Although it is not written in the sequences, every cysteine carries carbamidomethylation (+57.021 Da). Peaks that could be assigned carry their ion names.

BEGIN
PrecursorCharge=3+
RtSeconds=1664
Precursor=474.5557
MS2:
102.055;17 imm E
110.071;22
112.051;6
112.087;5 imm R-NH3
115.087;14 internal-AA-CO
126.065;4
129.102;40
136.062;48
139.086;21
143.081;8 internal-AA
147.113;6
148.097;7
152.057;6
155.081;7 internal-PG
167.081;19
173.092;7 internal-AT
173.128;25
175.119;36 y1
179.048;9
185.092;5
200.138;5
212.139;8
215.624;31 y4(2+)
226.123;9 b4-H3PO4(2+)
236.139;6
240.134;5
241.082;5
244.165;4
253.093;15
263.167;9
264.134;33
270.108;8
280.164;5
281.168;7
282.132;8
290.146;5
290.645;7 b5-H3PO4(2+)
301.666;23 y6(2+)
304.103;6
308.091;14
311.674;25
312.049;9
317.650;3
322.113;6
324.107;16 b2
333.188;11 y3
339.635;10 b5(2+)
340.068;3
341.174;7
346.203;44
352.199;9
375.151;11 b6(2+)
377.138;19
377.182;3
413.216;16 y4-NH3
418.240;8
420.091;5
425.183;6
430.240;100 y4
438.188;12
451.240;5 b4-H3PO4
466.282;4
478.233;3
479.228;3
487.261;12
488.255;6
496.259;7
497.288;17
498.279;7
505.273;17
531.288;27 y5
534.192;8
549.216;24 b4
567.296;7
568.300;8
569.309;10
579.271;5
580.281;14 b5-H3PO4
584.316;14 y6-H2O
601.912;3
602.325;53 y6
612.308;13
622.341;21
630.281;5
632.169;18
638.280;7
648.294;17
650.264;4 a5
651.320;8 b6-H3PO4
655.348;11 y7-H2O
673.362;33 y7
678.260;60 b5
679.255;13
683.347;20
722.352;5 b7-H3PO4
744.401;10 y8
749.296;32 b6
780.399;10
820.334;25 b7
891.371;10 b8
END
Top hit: RS[+79.9663]PQEAAATPGTR
Probability: 99%
Molecular formula: C54H93N20O23P
Theoretical neutral mass: 1420.6460 Da
Error: -0.5 ppm
Cleavages seen: 9 of 12
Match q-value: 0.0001
Measured neutral mass: 1420.645 Da
Order not shown by the fragments: R1-S2, P3-Q4, G11-T12

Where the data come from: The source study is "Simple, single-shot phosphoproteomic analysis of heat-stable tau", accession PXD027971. The study's record names Macaca mulatta and Rattus norvegicus. Cleavage enzyme: trypsin. Tandem mass spectra were obtained on Q Exactive.